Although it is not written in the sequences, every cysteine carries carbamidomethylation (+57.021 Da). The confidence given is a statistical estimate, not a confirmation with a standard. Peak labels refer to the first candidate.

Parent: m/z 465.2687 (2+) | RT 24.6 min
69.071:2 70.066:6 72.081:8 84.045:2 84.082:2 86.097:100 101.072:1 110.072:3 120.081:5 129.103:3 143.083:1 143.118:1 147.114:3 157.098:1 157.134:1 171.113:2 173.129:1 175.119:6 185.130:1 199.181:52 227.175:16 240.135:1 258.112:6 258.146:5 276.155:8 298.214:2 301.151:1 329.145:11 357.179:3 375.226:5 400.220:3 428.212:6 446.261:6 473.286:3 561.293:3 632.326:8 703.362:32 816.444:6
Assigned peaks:
* 147.114 = y1 +K
* 276.155 = y2 +E
* 375.226 = y3 +V
* 446.261 = y4 +A
* 561.293 = y5 +D
* 632.326 = y6 +A
* 703.362 = y7 +A
* 816.444 = y8 +L
* 227.175 = b2 +IL
* 298.214 = b3 +A
* 129.103 = y1-H2O
* 258.146 = y2-H2O
* 400.220 = y8-NH3++
* 199.181 = a2
* 143.083 = int(AA)
* 143.118 = int(AV-CO)
* 157.134 = int(LA-CO)
* 171.113 = int(AV)
* 185.130 = int(LA)
* 329.145 = int(AADA)
* 357.179 = int(ADAV)
* 72.081 = immonium V
* 84.045 = immonium E-H2O
* 84.082 = immonium K-NH3
* 86.097 = immonium L/I
Possible sequences:
  ILAADAVEK | almost certain
Modified residues: none
Theoretical neutral mass: 928.5229 Da
Matched intensity: 87%
Backbone bonds with an ion: 8 of 8
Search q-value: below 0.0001
Observed mass: 928.523 Da

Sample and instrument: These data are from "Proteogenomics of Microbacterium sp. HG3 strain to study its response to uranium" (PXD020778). Sample origin: Microbacterium sp. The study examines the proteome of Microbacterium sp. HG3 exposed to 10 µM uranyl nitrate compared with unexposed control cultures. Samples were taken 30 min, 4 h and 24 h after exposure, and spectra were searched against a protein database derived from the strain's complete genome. Experimental condition: strain: HG3. Protein digestion was performed with trypsin. Mass spectrometer used: Q Exactive HF.